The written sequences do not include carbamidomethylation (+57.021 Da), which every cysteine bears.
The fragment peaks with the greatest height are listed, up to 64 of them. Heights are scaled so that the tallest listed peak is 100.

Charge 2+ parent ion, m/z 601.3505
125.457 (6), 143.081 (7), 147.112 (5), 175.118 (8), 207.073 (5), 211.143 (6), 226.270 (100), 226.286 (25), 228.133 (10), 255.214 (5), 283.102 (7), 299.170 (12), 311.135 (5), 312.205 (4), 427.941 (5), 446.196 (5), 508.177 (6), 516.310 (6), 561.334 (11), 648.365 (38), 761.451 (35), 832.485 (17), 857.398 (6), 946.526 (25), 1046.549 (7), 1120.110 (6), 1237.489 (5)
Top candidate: AALNAISTTLAR, probability 99%
Modified residues: none | Mass error: +3.2 ppm | Cleavages seen: 7 of 11 | From protein: Uncharacterized protein (CHLRE_12g549852v5, A0A2K3D735) | Protein positions: 191-202 | Organism: Chlamydomonas reinhardtii | Residues whose order the peaks leave open: T8-A11
Fragment annotation:
143.08,b2
175.12,y1
299.17,int. ALN
561.33,y5
648.37,y6
761.45,y7
832.49,y8
946.53,y9

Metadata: The study covers Synechocystis sp. PCC 6803 and Chlamydomonas reinhardtii. The sample: extract: co-immunoprecipitation eluate, in-gel trypsin digest. The peptides result from digestion with trypsin. These are HCD spectra.